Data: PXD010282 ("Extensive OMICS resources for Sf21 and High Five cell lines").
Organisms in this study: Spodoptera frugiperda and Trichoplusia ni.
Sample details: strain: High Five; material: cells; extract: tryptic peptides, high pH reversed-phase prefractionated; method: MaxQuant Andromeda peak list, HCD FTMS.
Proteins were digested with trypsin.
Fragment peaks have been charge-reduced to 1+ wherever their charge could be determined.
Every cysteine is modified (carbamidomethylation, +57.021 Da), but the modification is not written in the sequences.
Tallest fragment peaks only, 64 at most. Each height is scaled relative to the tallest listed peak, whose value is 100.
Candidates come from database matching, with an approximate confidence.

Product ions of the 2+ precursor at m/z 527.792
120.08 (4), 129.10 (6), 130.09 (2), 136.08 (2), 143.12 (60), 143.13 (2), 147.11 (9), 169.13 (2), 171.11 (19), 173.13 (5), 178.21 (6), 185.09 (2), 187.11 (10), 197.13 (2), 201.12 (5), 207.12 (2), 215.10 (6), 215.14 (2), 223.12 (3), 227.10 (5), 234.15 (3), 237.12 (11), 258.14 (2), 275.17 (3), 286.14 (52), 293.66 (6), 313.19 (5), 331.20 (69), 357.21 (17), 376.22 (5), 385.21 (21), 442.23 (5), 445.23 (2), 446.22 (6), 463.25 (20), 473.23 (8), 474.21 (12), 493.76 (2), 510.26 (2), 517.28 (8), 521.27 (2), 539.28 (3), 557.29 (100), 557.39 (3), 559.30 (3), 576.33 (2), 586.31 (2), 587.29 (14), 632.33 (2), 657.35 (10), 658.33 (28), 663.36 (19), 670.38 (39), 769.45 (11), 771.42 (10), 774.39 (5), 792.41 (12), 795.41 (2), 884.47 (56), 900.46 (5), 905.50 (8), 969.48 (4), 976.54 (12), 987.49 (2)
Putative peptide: GIDVIPEPSK (near certain)
Mods: none; Formula: C47H79N11O16; Share of listed intensity explained: 66%; Backbone bonds with an ion: 7 of 9; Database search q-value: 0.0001; Measured neutral mass: 1053.569 Da; Stretches of unproven order: G1-I2, P6-E7
Fragment annotation: 147.11 -> y1, 234.15 -> y2, 331.20 -> y3, 557.29 -> y5, 670.38 -> y6, 769.45 -> y7, 884.47 -> y8, 171.11 -> b2, 286.14 -> b3, 385.21 -> b4, 129.10 -> y1-H2O, 130.09 -> y1-NH3, 313.19 -> y3-H2O, 442.23 -> y4-H2O, 539.28 -> y5-H2O, 376.22 -> y7-H2O^2+, 143.12 -> a2, 258.14 -> a3, 357.21 -> a4, 185.09 -> internal PS, 187.11 -> internal DV-CO, 215.10 -> internal DV, 227.10 -> internal PE